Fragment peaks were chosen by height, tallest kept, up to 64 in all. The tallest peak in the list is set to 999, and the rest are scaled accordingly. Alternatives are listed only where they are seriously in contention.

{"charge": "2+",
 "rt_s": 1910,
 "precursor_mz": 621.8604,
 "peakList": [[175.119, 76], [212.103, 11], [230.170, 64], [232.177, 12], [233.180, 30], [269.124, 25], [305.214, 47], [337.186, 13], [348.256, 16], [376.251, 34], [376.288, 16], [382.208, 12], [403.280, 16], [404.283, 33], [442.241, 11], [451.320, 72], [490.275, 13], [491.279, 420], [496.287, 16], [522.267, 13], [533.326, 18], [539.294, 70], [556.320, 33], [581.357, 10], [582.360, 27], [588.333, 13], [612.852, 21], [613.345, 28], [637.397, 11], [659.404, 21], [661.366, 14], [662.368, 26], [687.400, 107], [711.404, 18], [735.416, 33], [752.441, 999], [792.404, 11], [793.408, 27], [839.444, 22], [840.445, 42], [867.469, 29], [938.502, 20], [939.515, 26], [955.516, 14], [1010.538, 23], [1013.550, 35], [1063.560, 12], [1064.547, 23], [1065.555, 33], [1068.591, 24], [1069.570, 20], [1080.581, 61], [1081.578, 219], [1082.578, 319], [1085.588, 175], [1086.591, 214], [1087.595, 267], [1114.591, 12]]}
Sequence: (tmtpro)-ADPVPNGLR - confident
Modified residues: a TMTpro tag on the N-terminus
Molecular formula: C48[13C]7H92N14[15N]2O16
Theoretical neutral mass: 1241.7053 Da
Explained intensity: 51%
Backbone bonds with an ion: 6 of 8
Neutral mass: 1241.706 Da
Assignments:
ion	m/z
y1	175.119
internal-PN	212.103
internal-PNG	269.124
tag ion	305.214
a1	348.256
b1	376.251
internal-PNGL	382.208
y4-NH3	442.241
b2	491.279
y5-NH3	539.294
y5	556.320
b3	588.333
p-H2O^2	612.852
p-NH3^2	613.345
a4	659.404
b4	687.400
y7-NH3	735.416
y7	752.441
y8	867.469
b7	955.516
b8	1068.591

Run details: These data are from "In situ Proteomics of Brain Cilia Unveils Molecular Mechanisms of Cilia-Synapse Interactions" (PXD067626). Sample origin: Mus musculus. Sample conditions: extract: streptavidin-enriched biotinylated proteins; fraction: fraction 4. The enzyme used for digestion was trypsin. The technique used to fragment the peptides was HCD.